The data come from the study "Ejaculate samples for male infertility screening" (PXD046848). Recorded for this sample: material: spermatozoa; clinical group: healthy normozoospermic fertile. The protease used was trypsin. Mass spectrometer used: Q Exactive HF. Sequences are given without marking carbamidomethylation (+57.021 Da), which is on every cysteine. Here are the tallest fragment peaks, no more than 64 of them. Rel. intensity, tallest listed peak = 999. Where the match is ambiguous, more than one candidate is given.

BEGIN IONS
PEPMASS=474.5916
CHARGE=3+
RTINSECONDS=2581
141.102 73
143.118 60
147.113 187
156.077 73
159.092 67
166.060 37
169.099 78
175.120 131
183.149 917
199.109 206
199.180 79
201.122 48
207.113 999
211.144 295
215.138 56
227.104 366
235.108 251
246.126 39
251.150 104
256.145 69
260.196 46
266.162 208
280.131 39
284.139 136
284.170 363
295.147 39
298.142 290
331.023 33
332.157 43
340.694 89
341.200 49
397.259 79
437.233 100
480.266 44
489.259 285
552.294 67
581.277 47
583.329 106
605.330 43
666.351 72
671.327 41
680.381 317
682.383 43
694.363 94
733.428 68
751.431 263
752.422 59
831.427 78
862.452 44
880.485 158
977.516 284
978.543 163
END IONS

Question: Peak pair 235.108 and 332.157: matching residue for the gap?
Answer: Gap: 97.049 | Match: proline (P) | Residue mass: 97.053

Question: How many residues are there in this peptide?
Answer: 12 residues long.

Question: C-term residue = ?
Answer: Lysine, written K.

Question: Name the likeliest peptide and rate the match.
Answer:
1. YAPLPEAPWIHK 99%

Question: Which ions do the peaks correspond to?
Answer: 207.113 (a2), 183.149 (int. PL-CO), 284.170 (y2), 680.381 (y5), 211.144 (int. PL), 489.259 (y8^2), 977.516 (y8), 751.431 (y6), 235.108 (b2), 147.113 (y1), 284.139 (int. PW), 583.329 (y4), 251.150 (int. IH), 437.233 (int. PLPE), 340.694 (y5^2), 397.259 (y3), 256.145 (int. PW-CO), 159.092 (immonium W), 862.452 (y7-H2O), 332.157 (b3), 671.327 (b6)

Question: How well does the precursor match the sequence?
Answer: Computed m/z 474.5907, giving +1.9 ppm error.

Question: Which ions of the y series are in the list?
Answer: y1, y2, y3, y4, y5, y6 and y8.

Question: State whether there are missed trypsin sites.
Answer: No missed cleavages.